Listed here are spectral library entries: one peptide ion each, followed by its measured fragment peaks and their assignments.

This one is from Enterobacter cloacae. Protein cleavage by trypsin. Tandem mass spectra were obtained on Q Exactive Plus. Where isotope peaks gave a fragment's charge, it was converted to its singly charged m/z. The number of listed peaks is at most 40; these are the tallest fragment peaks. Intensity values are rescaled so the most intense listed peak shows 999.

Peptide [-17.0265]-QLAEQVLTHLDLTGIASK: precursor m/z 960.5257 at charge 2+
147.113	54	y1
201.087	96	internal AE
234.145	127	y2
258.109	60	internal EQ
272.173	122	?
296.161	69	b3
305.182	165	y3
329.146	75	internal AEQ
425.204	154	b4
442.232	49	internal LAEQ
475.289	76	y5
553.263	223	b5
576.337	69	y6
630.337	48	?
652.331	242	b6
689.422	82	y7
805.449	31	?
851.464	45	?
917.534	121	y9
985.512	46	b9-H2O
1003.524	48	b9
1035.588	34	?
1054.591	238	y10
1116.605	61	b10
1155.639	299	y11
1231.635	146	b11
1268.722	290	y12
1344.719	70	b12
1367.793	142	y13
1427.755	64	b13-H2O
1478.830	71	y14-NH3
1484.775	89	b14-H2O
1495.852	60	y14
1502.787	137	b14
1607.888	79	?
1615.871	101	b15
1624.896	33	y15
1686.914	62	b16
1902.034	147	?
1920.047	999	precursor
Chance of being right: 99%

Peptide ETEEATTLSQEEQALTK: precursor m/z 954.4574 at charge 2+
173.091	46	internal AT
175.119	52	?
203.103	68	a2
213.087	116	b2-H2O
231.098	105	b2
241.083	65	internal EE-H2O
248.161	127	y2
259.093	129	internal EE
284.125	49	?
324.119	52	?
330.130	93	internal EEA
342.131	168	b3-H2O
360.142	97	b3
361.246	50	y3
413.170	79	?
431.176	65	internal TEEA
432.284	107	y4
471.173	152	b4-H2O
489.186	87	b4
524.197	47	?
542.211	127	b5-H2O
544.228	51	?
560.220	93	b5
560.341	47	y5
643.253	75	b6-H2O
661.272	57	b6
708.281	47	?
726.296	71	?
744.314	69	b7-H2O
818.434	139	y7
857.388	52	b8-H2O
929.456	52	y8-NH3
946.485	165	y8
1016.504	67	y9-NH3
1033.521	999	y9
1146.603	506	y10
1247.650	485	y11
1348.702	376	y12
1419.743	92	y13
1420.727	100	y13 isotope
Chance of being right: 99%

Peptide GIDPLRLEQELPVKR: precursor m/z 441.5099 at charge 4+
129.103	117	?
130.087	40	?
136.076	37	?
143.118	602	a2
147.113	45	?
159.092	31	?
171.113	116	b2
175.120	165	y1
185.092	40	?
185.165	38	?
199.181	54	?
227.119	54	?
227.176	31	?
255.114	118	?
273.124	36	?
291.134	48	?
303.214	32	y2
361.199	45	?
369.222	34	?
402.283	56	y3
426.739	38	?
462.247	82	?
491.256	42	?
499.337	999	y4
563.294	309	?
609.376	49	internal PLRLE
612.421	145	y5
656.413	43	?
658.391	83	?
724.401	81	?
737.432	39	internal PLRLEQ
741.463	73	y6
838.485	34	?
852.461	74	?
866.477	289	?
981.502	215	?
1267.755	32	y10
1380.839	108	y11
1477.888	160	y12
1592.924	45	y13
Chance of being right: 99%